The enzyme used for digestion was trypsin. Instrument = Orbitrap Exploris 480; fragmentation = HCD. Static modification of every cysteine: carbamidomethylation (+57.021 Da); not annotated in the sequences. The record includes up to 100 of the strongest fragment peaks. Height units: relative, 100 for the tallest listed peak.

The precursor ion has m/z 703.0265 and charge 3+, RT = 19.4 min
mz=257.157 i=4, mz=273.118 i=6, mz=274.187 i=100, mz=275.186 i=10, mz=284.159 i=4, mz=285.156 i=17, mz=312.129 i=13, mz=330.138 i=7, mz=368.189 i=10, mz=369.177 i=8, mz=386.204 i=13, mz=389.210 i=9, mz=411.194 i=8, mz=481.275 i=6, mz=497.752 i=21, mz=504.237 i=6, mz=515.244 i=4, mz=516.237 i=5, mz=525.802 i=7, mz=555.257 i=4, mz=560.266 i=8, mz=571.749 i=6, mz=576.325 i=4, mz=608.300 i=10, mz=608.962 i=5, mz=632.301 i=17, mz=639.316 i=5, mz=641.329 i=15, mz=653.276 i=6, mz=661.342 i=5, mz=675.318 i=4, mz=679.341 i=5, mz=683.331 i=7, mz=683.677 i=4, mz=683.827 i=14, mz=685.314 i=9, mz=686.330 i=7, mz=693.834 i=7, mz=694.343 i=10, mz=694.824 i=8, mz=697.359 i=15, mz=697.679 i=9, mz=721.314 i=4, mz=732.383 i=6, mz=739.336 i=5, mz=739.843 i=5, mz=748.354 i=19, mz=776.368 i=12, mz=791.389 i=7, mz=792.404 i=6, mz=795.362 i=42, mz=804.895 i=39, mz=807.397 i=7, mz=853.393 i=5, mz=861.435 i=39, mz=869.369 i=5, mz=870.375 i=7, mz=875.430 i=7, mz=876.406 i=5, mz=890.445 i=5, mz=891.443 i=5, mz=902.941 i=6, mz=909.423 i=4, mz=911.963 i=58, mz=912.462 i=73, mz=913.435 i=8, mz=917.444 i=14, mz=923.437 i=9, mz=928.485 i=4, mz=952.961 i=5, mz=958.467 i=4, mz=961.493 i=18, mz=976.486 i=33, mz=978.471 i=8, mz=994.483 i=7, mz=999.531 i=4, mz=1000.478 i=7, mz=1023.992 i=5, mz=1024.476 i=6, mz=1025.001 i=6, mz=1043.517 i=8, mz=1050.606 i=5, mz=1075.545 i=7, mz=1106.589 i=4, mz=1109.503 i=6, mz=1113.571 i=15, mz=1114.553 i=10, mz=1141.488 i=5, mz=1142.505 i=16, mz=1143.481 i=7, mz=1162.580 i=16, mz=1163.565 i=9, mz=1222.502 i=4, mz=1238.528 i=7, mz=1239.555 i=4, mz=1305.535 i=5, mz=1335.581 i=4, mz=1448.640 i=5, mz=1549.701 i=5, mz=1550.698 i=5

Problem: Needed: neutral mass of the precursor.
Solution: The value is 2106.058 Da, the product of (m/z − 1.00728) and 3.

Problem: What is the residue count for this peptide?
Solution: The peptide has 18 residues.

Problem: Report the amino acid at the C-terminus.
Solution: Arginine, symbol R.

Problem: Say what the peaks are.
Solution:
ion	m/z
a3	257.157
y2	274.187
b3	285.156
b4-H2O	368.189
b4-NH3	369.177
b4	386.204
y3	389.210
b5-H2O	481.275
y8++	497.752
y4	504.237
y9++	555.257
y5	632.301
y16+++	641.329
y11-NH3++	675.318
y17+++	679.341
y11++	683.827
p-NH3+++	697.359
y12-H2O++	739.336
y12-NH3++	739.843
y12++	748.354
y6	795.362
y13++	804.895
y14++	861.435
y15-H2O++	902.941
y15++	911.963
y15++ M+1	912.462
b16++	917.444
b17-NH3++	958.467
y16++	961.493
y8-H2O	976.486
y8	994.483
y9	1109.503
b10	1113.571

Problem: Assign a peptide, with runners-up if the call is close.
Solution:
1. ANVTLLEKEN(+0.98)AKYQDDVR (0.99)